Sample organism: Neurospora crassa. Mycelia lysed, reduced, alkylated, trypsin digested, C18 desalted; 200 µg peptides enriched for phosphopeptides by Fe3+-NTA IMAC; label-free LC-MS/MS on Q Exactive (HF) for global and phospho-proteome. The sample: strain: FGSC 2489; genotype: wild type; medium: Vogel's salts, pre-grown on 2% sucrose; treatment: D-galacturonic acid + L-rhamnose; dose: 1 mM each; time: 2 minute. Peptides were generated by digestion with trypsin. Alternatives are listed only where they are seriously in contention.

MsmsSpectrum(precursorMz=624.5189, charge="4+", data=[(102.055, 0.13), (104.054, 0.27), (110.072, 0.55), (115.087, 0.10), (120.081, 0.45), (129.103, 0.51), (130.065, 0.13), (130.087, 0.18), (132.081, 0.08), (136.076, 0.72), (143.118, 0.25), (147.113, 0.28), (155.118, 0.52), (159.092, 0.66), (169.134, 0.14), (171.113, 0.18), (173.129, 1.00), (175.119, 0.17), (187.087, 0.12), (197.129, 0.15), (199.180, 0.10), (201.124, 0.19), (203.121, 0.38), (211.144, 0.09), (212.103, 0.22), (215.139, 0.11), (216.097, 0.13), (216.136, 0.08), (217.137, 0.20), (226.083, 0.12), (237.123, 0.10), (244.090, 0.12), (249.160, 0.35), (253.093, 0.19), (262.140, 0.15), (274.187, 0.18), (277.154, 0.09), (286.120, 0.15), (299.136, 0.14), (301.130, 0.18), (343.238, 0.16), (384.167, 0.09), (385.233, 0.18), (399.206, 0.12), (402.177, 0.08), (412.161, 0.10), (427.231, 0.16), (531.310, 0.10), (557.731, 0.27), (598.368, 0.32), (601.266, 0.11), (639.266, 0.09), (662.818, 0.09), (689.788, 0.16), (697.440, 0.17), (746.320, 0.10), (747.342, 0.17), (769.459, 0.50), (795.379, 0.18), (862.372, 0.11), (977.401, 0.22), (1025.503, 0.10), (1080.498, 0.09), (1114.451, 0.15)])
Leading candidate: SLNEEGGWMITYHDDSGFGHDK (secure, 99%)
Modified residues: none
Formula: C108H151N29O38S
Monoisotopic mass: 2494.0496 Da
Share of listed intensity explained: 52%
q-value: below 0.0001
Protein: Phosphoserine phosphatase (NCU06554, Q1K8F2)
Residues: 150-171
Protein's organism: Neurospora crassa
Observed mass: 2494.046 Da
Annotation: 102.055 -> Imm-E | 104.054 -> Imm-M | 110.072 -> Imm-H | 120.081 -> Imm-F | 129.103 -> y1-H2O | 130.087 -> y1-NH3 | 136.076 -> Imm-Y | 147.113 -> y1 | 159.092 -> Imm-W | 173.129 -> a2 | 197.129 -> int IT-H2O | 201.124 -> b2 | 215.139 -> int IT | 253.093 -> int HD | 262.140 -> y2 | 301.130 -> int YH | 384.167 -> int TYH-H2O | 402.177 -> int TYH | 557.731 -> y10²⁺ | 639.266 -> y11²⁺ | 689.788 -> y12²⁺ | 747.342 -> y7 | 862.372 -> y8 | 977.401 -> y9 | 1114.451 -> y10